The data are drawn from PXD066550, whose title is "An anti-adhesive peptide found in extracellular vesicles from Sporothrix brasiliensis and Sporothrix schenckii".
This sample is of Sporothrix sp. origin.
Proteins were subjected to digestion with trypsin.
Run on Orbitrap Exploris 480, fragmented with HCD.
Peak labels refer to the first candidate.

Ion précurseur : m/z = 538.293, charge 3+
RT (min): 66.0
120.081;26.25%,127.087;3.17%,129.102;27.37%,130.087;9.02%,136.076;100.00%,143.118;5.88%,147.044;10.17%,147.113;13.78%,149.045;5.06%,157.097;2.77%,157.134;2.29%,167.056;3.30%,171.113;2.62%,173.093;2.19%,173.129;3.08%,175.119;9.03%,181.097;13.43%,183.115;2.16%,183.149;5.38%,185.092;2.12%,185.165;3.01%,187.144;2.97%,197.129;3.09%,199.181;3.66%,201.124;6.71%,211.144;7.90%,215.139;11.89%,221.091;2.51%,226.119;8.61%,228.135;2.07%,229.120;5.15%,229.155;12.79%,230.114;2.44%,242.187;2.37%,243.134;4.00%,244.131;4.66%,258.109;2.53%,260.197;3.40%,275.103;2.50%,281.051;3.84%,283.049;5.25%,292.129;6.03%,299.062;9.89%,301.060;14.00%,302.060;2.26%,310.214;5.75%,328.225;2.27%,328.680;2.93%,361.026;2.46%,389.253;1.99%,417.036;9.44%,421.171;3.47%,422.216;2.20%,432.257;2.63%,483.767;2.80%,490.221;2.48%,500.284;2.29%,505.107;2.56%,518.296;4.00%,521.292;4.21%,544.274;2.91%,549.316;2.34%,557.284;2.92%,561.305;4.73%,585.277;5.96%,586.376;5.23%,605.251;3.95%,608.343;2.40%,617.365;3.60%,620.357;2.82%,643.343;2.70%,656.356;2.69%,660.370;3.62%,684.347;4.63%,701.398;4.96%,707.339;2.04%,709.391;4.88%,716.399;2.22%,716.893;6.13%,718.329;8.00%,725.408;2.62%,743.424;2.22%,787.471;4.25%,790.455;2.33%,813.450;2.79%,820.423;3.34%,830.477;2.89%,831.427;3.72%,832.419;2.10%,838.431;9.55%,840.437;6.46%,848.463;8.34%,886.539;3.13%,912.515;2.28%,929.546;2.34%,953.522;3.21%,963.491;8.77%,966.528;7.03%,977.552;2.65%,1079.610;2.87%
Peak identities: 147.113 y1 | 260.197 y2 | 608.343 y5 | 709.391 y6 | 838.431 y7 | 966.528 y8 | 483.767 y8(2+) | 1079.610 y9 | 725.408 y12(2+) | 292.129 b2 | 421.171 b3 | 129.102 y1-H2O | 130.087 y1-NH3 | 242.187 y2-H2O | 389.253 y3-H2O | 820.423 y7-H2O | 716.399 y12-H2O(2+) | 716.893 y12-NH3(2+) | 275.103 b2-NH3 | 120.081 imm. F | 136.076 imm. Y
Best hit: YQEIIKETSNFIK
Reliability: secure, 99%
Formula: C74H117N17O23 | Explained intensity: 40% | Bonds covered: 10 of 12 | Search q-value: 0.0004 | Residues whose order the peaks leave open: S9-F11